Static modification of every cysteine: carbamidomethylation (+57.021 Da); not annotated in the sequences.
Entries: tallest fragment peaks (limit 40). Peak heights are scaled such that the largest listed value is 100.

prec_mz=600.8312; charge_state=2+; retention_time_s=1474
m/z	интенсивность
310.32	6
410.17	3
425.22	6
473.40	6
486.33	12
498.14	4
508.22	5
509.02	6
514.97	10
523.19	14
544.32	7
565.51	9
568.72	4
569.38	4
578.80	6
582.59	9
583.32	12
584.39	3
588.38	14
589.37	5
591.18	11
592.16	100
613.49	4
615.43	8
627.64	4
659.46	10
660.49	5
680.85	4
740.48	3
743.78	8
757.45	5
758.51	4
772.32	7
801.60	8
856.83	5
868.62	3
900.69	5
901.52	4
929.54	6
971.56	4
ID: QSELGAAAGLGVK [99%]
Share of listed intensity explained: 38%; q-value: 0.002; Observed mass: 1199.648 Da
Marked peaks: parent-18^2 (592.16), y7 (615.43), y6 (544.32), y5 (473.40), a9 (757.45), b6-17 (569.38), b5-17 (498.14)

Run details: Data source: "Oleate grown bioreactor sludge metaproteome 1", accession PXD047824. Experimental condition: organism: bioreactor sludge microbial community; material: anaerobic bioreactor sludge; treatment: oleate (C18:1); medium: oleate; extract: SDS-PAGE gel fraction, trypsin digest; method: nanoLC-MS/MS, LTQ-Orbitrap. Enzyme: trypsin. Ion dissociation was performed by CID. Fragment m/z values are accurate only to about 0.5.